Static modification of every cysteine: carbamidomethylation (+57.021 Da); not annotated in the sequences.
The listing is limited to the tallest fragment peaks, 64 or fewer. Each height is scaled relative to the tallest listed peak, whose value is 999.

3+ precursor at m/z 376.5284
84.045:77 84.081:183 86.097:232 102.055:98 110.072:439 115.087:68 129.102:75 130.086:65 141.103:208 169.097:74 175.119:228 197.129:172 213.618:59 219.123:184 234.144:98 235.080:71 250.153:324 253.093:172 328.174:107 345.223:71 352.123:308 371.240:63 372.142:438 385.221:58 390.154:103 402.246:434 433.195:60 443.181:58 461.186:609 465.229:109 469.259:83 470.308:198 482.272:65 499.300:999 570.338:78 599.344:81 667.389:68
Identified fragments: y1 at 175.119, y3 at 345.223, y4 at 402.246, y5 at 499.300, y5²⁺ at 250.153, y6 at 570.338, y7 at 667.389, b2 at 253.093, b3 at 390.154, b4 at 461.186, y4-NH3 at 385.221, y5-NH3 at 482.272, b2-H2O at 235.080, b3-H2O at 372.142, b4-H2O at 443.181, a4 at 433.195, internal AP-CO at 141.103, internal AP at 169.097, immonium L/I at 86.097, immonium H at 110.072
Top hit: HDHAPAPGGIR
Estimated probability: 99%
Monoisotopic mass: 1126.5632 Da
Intensity explained: 70%
Bonds covered: 8 of 10
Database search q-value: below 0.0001
Neutral mass: 1126.563 Da

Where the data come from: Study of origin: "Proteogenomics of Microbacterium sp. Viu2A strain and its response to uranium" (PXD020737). Organism(s): Microbacterium sp. The protein sample was treated with trypsin for digestion. The peptides were measured on Q Exactive HF.